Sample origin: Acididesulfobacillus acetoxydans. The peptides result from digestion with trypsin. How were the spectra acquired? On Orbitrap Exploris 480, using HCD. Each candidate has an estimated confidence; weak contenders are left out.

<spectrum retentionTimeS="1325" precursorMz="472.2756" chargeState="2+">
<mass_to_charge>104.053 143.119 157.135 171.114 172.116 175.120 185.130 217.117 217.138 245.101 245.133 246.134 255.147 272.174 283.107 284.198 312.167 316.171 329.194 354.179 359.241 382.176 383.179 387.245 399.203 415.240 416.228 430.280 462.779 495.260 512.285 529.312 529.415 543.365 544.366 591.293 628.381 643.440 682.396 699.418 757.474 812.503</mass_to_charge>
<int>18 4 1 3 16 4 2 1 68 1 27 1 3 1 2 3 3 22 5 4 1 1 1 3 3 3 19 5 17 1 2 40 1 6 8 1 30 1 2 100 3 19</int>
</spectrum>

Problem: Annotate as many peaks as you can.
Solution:
175.120 y1
272.174 y2
329.194 y3
416.228 y4
529.312 y5
628.381 y6
699.418 y7
812.503 y8
245.133 b2
316.171 b3
415.240 b4
255.147 y2-NH3
312.167 y3-NH3
399.203 y4-NH3
512.285 y5-NH3
682.396 y7-NH3
217.138 a2
387.245 a4
143.119 int AV-CO
157.135 int LA-CO
171.114 int AV
185.130 int LA
284.198 int LAV
104.053 imm(M)

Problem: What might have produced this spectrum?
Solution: MLAVLSGPR (near certain, 99%)